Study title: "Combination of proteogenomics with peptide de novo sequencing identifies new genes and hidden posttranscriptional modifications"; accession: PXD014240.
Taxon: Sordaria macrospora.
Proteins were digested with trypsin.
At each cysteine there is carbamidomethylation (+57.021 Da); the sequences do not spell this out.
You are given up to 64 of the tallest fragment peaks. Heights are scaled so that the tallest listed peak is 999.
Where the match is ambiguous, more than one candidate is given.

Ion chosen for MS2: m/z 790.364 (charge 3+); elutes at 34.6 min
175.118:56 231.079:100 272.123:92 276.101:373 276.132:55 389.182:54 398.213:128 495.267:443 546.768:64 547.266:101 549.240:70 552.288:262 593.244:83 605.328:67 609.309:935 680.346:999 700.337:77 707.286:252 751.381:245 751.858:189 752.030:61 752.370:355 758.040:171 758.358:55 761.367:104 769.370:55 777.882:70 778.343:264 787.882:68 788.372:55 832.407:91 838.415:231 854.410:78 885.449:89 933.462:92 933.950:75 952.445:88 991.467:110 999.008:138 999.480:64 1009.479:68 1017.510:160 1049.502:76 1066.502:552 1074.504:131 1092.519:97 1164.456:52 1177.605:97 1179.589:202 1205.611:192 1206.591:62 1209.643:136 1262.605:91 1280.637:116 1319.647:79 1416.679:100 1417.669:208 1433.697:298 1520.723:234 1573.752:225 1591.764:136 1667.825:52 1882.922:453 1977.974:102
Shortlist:
#1 SGMLNTIHHTIGGNSAAGGPPGS[Phospho]R [probable]
Modified residues: phosphorylation on S23 | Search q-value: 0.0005 | Organism: Sordaria macrospora
Peaks accounted for: y1 175.118; b3 276.101; b4 389.182; y4-98 398.213; y5-98 495.267; b10^2+ 546.768; y6-98 552.288; y5 593.244; y7-98 609.309; y8-98 680.346; b7-17 700.337; y7 707.286; y9-98 751.381; b15-18^2+ 751.858; y17-98^2+ 777.882; b16-17^2+ 787.882; y10-98 838.415; b8 854.410; y19^2+ 933.950; y11-98 952.445; b9 991.467; y12-98 1009.479; y13-98 1066.502; b10-18 1074.504; b10 1092.519; y13 1164.456; a11 1177.605; y14-98 1179.589; b11 1205.611; y15-98 1280.637; b13 1319.647; b14-17 1416.679; y16-98 1417.669; b14 1433.697; b15 1520.723; b16-18 1573.752; b16 1591.764; y18-98 1667.825; y20-98 1882.922